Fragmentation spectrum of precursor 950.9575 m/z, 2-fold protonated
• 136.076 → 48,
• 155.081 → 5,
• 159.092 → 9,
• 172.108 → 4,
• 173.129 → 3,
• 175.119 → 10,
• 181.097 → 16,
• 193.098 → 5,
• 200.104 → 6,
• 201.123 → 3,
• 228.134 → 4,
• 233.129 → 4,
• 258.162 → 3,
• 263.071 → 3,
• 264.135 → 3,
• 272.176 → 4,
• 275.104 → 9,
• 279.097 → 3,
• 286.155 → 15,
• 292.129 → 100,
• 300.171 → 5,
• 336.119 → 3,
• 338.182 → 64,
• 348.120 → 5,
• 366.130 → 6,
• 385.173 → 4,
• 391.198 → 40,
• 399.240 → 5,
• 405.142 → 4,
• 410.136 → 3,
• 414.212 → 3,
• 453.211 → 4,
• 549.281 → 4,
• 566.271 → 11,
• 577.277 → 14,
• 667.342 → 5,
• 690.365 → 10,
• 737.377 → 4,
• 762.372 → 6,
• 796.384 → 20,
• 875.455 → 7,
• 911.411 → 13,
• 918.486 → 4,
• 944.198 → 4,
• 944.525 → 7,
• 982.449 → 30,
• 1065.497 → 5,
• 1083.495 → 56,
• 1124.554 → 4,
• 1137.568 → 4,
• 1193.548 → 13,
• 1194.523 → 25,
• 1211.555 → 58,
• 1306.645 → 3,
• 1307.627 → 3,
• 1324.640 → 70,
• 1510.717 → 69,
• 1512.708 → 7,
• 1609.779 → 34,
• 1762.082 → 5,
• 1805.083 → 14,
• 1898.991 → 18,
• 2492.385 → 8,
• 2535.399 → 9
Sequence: YQVWLQTADETLDYR
Probability: 99%
Intensity explained: 79% | Cleavages seen: 12 of 14 | Measured neutral mass: 1899.900 Da | Order not shown by the fragments: Y1-Q2, T11-L12
Peaks accounted for: 175.119 is y1; 338.182 is y2; 453.211 is y3; 667.342 is y5; 796.384 is y6; 911.411 is y7; 982.449 is y8; 1083.495 is y9; 1211.555 is y10; 1324.640 is y11; 1510.717 is y12; 1609.779 is y13; 292.129 is b2; 391.198 is b3; 577.277 is b4; 690.365 is b5; 1193.548 is y10-H2O; 1194.523 is y10-NH3; 275.104 is b2-NH3; 264.135 is a2; 549.281 is a4; 228.134 is internal QV; 258.162 is internal VW-CO; 272.176 is internal WL-CO; 279.097 is internal DY; 286.155 is internal VW; 300.171 is internal WL; 399.240 is internal VWL; 414.212 is internal QVW; 136.076 is Y immonium; 159.092 is W immonium

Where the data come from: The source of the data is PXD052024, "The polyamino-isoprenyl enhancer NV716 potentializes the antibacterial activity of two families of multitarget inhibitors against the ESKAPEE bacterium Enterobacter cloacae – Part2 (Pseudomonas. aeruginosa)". The sample comes from Pseudomonas aeruginosa BWHPSA046. Cleaved with trypsin. Spectra were acquired on Q Exactive Plus. These are deconvoluted peaks, so an ion of higher charge, the precursor included, can appear at its 1+ m/z.